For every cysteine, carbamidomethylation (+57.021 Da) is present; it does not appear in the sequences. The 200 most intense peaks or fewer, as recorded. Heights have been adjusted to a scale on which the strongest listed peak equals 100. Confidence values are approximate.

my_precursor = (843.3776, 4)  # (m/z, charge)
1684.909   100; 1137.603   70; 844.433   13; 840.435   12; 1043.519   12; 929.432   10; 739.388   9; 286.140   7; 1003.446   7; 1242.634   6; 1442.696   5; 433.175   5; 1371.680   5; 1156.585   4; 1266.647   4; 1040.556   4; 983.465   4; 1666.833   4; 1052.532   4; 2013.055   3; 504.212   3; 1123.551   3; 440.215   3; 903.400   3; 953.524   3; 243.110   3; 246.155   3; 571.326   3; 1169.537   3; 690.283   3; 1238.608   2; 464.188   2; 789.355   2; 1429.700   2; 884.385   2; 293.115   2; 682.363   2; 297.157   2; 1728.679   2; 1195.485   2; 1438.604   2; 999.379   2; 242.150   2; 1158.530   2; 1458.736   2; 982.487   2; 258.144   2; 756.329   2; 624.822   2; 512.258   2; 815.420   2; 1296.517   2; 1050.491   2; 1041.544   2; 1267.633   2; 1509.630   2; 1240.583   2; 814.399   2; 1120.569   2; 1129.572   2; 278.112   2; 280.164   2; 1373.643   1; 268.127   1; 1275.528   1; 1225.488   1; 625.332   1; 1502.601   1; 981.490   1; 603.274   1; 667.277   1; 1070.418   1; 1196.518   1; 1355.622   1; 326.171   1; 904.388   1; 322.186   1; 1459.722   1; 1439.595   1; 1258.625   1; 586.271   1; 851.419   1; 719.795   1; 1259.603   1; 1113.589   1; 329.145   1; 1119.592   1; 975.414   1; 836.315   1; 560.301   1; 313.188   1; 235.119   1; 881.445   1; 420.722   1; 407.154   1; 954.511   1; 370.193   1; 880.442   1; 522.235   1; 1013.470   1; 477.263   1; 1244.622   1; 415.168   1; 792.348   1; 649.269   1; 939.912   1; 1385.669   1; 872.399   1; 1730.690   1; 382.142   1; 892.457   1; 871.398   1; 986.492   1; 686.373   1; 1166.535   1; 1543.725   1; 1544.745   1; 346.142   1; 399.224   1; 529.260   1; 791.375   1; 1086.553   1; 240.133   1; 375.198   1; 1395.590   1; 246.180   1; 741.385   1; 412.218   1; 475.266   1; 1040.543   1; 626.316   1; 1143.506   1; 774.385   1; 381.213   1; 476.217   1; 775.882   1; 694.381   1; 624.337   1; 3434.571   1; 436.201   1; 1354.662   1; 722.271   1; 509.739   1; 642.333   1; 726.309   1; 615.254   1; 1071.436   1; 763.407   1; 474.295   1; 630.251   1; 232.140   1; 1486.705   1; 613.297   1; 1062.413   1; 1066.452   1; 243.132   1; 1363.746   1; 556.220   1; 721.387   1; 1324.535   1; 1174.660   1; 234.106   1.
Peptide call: DGLM[+15.9949]AYEQDPHGGDPEVNYEPSLTGGLHEAR 0.99
Elemental formula: C143H212N40O53S
Share of listed intensity explained: 35%
Bond coverage: 17 of 30
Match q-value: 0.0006
Precursor neutral mass: 3369.481 Da
Peaks accounted for: 246.155 y2+; 375.198 y3+; 512.258 y4+; 682.363 y6+; 739.388 y7+; 370.193 y7++; 840.435 y8+; 420.722 y8++; 953.524 y9+; 477.263 y9++; 1040.556 y10+; 1137.603 y11+; 1266.647 y12+; 1429.700 y13+; 286.140 b3+; 433.175 b4+; 504.212 b5+; 667.277 b6+; 1502.601 b14+; 1728.679 b16+; 1119.592 y11-H2O+; 1120.569 y11-NH3+; 560.301 y11-H2O++; 624.822 y12-H2O++; 983.465 y18-H2O++; 268.127 b3-H2O+; 415.168 b4-H2O+; 440.215 b5-CH4SO+; 649.269 b6-H2O+; 975.414 b9-CH4SO+; 258.144 a3+; 476.217 a5+; 326.171 int. PEV; 382.142 int. M[+15.9949]AY; 399.224 int. PSLT; 407.154 int. NYE; 464.188 int. PHGGD

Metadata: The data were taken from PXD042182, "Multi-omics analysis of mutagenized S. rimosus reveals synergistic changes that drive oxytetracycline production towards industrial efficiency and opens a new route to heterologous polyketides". Species sampled: Streptomyces rimosus subsp. rimosus. Sample details: material: cells. Enzymatic digestion was performed using trypsin. Data acquired on Q Exactive HF. These are deconvoluted peaks, so an ion of higher charge, the precursor included, can appear at its 1+ m/z.